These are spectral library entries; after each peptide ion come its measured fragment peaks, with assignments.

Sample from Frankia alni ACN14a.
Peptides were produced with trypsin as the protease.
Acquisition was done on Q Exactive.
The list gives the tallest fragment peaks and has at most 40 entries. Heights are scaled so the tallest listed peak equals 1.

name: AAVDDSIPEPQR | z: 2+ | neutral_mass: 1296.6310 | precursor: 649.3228
# mass	rel_int	annotation
110.072	0.04
115.087	0.07	a2
136.076	0.04
143.082	0.15	b2
143.118	0.05	int(AV-CO)
171.113	0.06	int(AV)
173.129	0.08	int(SI-CO)
175.119	0.11	y1
197.128	0.06
201.123	0.07	int(SI)
215.103	0.04	int(VD)
242.150	0.07	b3
254.150	0.07
272.160	0.08
300.082	0.03	int(DDS-H2O)
318.093	0.03	int(DDS)
325.187	0.04
329.193	0.12
330.129	0.05	int(VDD)
357.177	0.04	b4
383.204	0.06	y3-NH3
399.151	0.04
400.230	0.24	y3
413.167	0.04
417.161	0.03	int(VDDS)
425.260	0.03
541.223	0.04	b6-H2O
555.238	0.04
559.236	0.03	b6
605.318	0.04
609.299	0.04	y5-NH3
626.326	1.00	y5
637.342	0.04
697.360	0.03
739.411	0.08	y6
826.441	0.13	y7
926.436	0.07
941.468	0.11	y8
1056.496	0.22	y9
1155.569	0.03	y10
Probability correct: 99%

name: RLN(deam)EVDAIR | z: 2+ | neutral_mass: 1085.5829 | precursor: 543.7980
# mass	rel_int	annotation
86.097	0.75	imm(L/I)
87.080	0.22
110.072	0.16
112.087	0.23	imm(R-NH3)
129.103	0.15
136.076	0.12
142.110	0.18
147.113	0.13
157.110	0.14	y1-H2O
157.134	0.60	int(AI-CO)
158.093	0.14	y1-NH3
169.134	0.19
170.105	0.14
175.119	1.00	y1
185.128	0.21	int(AI)
185.165	0.18
197.129	0.13
210.025	0.26
270.192	0.21	b2
288.204	0.26	y2
359.240	0.64	y3
368.194	0.13	b3-NH3
373.182	0.22
385.219	0.94	b3
464.161	0.24
485.194	0.13
492.196	0.14
493.696	0.16
500.177	0.18
512.698	0.14
521.706	0.13
534.724	0.30
535.298	0.32
535.790	0.17
702.378	0.69	y6
728.358	0.37	b6
799.395	0.22	b7
817.408	0.22	y7
884.478	0.13
902.461	0.18
Probability correct: 99%

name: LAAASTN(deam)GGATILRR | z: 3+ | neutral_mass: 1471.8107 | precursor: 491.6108
# mass	rel_int	annotation
102.055	0.08
110.072	0.05
115.087	0.10	int(AA-CO)
120.081	0.04
127.087	0.06
129.103	0.07
136.076	0.04
143.082	0.11	int(AA)
157.134	0.51	a2
159.078	0.04	int(AS)
173.129	0.07
175.119	0.30	y1
183.113	0.07
185.129	0.50	b2
201.124	0.07
256.166	0.13	b3
259.164	0.04
266.078	0.08
287.159	0.07
378.695	0.06
422.262	1.00	y8++
456.772	0.05
470.768	0.05	y9-H2O++
478.226	0.05
479.776	0.23	y9++
530.300	0.13	y10++
531.289	0.06
573.815	0.31	y11++
593.823	0.06
594.324	0.16
602.329	0.07
609.333	0.27	y12++
635.848	0.05	y13-H2O++
643.354	0.06
643.857	0.15
644.852	0.57	y13++
680.372	0.26	y14++
710.295	0.11
811.324	0.07
941.521	0.05	y9-NH3
Probability correct: 98%

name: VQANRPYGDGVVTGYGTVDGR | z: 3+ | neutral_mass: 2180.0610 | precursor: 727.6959
# mass	rel_int	annotation
175.119	0.24	y1
201.123	0.23	int(VT)
211.107	0.11	b2-NH3
228.134	0.31	b2
232.141	0.57	y2
249.161	0.10
331.666	0.10
379.210	0.11
411.189	0.09
480.221	0.08
482.225	0.13
484.325	0.13
529.754	0.32	b10++
547.284	0.13	y5
556.779	0.09
565.292	0.32
579.288	0.13	b11++
604.305	0.67	y6
662.324	0.20
767.368	0.38	y7
774.355	0.11
824.390	0.87	y8
831.378	0.13
860.424	0.09
902.446	0.11
904.453	0.08
907.436	0.09
925.439	1.00	y9
930.447	0.09
953.462	0.16
977.477	0.29	y19++
978.459	0.16
1001.481	0.17	b9
1024.504	0.45	y10
1058.502	0.54	b10
1100.568	0.17
1129.574	0.28	a11
1157.574	0.56	b11
1228.641	0.11	a12
1256.643	0.16	b12
Probability correct: 99%

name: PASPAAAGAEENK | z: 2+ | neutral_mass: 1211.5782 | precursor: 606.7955
# mass	rel_int	annotation
129.102	0.16	y1-H2O
141.103	0.58	a2
147.113	0.05	y1
149.045	0.16
157.097	0.04	int(SP-CO)
167.056	0.30
169.097	0.95	b2
175.119	0.06
185.092	0.04	int(SP)
221.085	0.28
225.043	0.71
226.119	0.04
227.022	0.06
238.118	0.14	b3-H2O
239.095	1.00
240.096	0.06
240.134	0.07	int(PAA)
256.129	0.66	b3
261.156	0.15	y2
281.050	0.06
295.103	0.16
299.062	0.40
311.173	0.05	int(PAAA)
327.166	0.11	int(ASPA)
369.119	0.05
372.190	0.05	y3-H2O
376.098	0.07
422.111	0.12
431.115	0.07
439.629	0.06
479.235	0.16	y10++
523.249	0.04
568.280	0.04
647.300	0.19	y6
718.335	0.25	y7
789.370	0.29	y8
860.413	0.15	y9
957.459	0.47	y10
1044.499	0.21	y11
1115.534	0.05	y12
Probability correct: 99%